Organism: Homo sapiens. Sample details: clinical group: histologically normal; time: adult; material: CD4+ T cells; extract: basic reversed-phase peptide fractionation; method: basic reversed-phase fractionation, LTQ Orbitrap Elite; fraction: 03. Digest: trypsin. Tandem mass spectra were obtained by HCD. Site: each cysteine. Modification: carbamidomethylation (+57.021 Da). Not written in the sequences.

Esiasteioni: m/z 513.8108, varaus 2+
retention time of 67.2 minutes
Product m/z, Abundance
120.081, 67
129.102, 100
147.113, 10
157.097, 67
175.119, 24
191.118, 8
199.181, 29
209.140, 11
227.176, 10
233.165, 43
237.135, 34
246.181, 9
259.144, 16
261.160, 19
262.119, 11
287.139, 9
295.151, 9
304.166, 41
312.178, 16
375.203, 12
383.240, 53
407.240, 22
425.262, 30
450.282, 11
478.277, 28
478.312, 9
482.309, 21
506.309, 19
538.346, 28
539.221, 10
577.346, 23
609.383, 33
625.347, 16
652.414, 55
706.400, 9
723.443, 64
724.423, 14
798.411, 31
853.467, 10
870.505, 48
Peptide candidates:
1. [Carbamyl]-LFAGLVHVK: almost certain, 99%
Modifications: carbamylation on the N-terminus
Chemical formula: C49H79N13O11
Calculated monoisotopic mass: 1025.6022 Da
Mass error: +4.7 ppm
Share of listed intensity explained: 47%
Residues whose order the peaks leave open: G4-L5
Fragment ions:
120.081: immonium F
129.102: a1
147.113: y1
157.097: b1
209.140: internal VH-CO
237.135: internal VH
246.181: y2
304.166: b2
375.203: b3
383.240: y3
407.240: internal GLVH
482.309: y4
652.414: y6